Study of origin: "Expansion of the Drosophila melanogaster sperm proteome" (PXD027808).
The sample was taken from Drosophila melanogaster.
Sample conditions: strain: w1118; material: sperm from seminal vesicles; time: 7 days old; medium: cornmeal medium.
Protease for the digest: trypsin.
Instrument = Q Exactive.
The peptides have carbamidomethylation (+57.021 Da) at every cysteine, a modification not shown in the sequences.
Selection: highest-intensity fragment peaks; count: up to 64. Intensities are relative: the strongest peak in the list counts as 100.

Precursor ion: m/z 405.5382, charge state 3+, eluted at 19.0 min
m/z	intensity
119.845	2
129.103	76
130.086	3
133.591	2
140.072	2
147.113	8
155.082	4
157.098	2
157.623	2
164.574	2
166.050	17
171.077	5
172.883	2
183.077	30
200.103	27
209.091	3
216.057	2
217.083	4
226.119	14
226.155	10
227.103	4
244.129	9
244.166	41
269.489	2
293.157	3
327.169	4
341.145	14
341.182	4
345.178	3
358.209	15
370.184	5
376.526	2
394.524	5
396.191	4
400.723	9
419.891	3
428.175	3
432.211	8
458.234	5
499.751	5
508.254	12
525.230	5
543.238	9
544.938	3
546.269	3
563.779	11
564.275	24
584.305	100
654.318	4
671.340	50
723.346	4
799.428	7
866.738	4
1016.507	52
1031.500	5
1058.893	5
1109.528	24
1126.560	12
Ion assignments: 147.113 y1+ +K | 244.166 y2+ +P | 358.209 y3+ +N | 244.129 y4++ +E | 584.305 y5+ +P | 671.340 y6+ +S | 799.428 y7+ +K | 508.254 y9++ +TD | 200.103 b2+ +AQ | 129.103 y1-H2O+ | 130.086 y1-NH3+ | 226.155 y2-H2O+ | 341.182 y3-NH3+ | 327.169 y6-H2O++ | 563.779 y10-NH3++ | 183.077 b2-NH3+ | 209.091 internal PE-H2O | 217.083 internal TD | 227.103 internal PE | 341.145 internal PEN | 345.178 internal TDK | 428.175 internal SPEN | 432.211 internal TDKS
Candidate peptides:
1. AQTDKSPENPK [99%]
Mods: none; Molecular formula: C50H83N15O20; Precursor mass error: -0.9 ppm; Explained intensity: 64%; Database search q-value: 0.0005; Species: Drosophila melanogaster; Stretches of unproven order: A1-Q2, T3-D4